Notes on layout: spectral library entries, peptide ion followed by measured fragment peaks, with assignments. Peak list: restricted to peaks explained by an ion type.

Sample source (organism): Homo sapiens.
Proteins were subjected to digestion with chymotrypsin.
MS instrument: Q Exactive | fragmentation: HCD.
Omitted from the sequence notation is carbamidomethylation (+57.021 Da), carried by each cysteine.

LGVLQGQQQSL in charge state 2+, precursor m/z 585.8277
(132.102 56) y1
(171.113 25) b2
(201.123 21) y2-H2O
(219.134 86) y2
(270.181 100) b3
(314.146 26) int QGQ
(329.182 20) y3-H2O
(355.270 23) a4
(383.267 19) b4
(398.240 16) int GVLQ
(442.208 18) int QGQQ
(457.240 16) y4-H2O
(511.329 24) b5
(696.400 17) b7
(788.395 13) y7
(824.456 13) b8
Assignment confidence: near certain

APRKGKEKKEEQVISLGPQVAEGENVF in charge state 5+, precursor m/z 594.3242
(120.081 85) immonium F
(155.081 6) int GP
(166.086 100) y1
(173.128 7) int IS-CO
(187.071 15) int EG
(201.087 9) int AE
(201.123 6) int IS
(226.118 23) int PQ
(258.108 7) int EQ
(265.154 6) y2
(283.140 10) int GPQ
(301.114 14) int GEN
(430.157 6) int EGEN
(503.623 7) b13+++
(541.318 16) b14+++
(570.328 13) b15+++
(608.024 11) b16+++
(608.356 15) b16+++ isotope
(627.030 73) b17+++
(659.381 6) b18+++
(702.067 66) b19+++
(735.089 27) b20+++
(754.931 12) b13++
(758.768 16) b21+++
(801.783 9) b22+++
(811.473 18) b14++
(854.990 12) b15++
(863.805 7) b24+++
(911.531 22) b16++
(940.041 36) b17++
(1052.597 13) b19++
Assignment confidence: near certain